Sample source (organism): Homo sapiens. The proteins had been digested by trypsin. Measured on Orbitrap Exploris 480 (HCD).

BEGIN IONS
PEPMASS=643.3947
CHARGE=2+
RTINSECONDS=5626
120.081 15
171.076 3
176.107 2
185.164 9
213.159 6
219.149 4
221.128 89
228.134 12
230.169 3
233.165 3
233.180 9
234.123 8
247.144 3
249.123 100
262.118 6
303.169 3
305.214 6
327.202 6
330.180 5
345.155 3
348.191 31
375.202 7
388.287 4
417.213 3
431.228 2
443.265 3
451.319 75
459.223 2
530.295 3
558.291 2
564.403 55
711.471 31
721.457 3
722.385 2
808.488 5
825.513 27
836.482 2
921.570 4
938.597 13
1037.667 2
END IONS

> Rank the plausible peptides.
TFVLNFIK(+304.21) [99%]

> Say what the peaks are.
- 120.081: imm(F)
- 185.164: internal VL-28
- 213.159: internal VL
- 219.149: internal FV-28
- 221.128: a2
- 228.134: internal LN
- 234.123: internal NF-28
- 247.144: internal FV
- 249.123: b2
- 262.118: internal NF
- 305.214: intact tag
- 327.202: internal VLN
- 330.180: b3-18
- 348.191: b3
- 375.202: internal LNF
- 443.265: b4-18
- 451.319: y1
- 558.291: b5-17
- 564.403: y2
- 711.471: y3
- 722.385: b6
- 808.488: y4-17
- 825.513: y4
- 921.570: y5-17
- 938.597: y5
- 1037.667: y6

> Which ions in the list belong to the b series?
b2, b3 and b6.

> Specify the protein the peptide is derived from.
Vitamin K-dependent protein C (PROC, P04070), residues 357 to 364.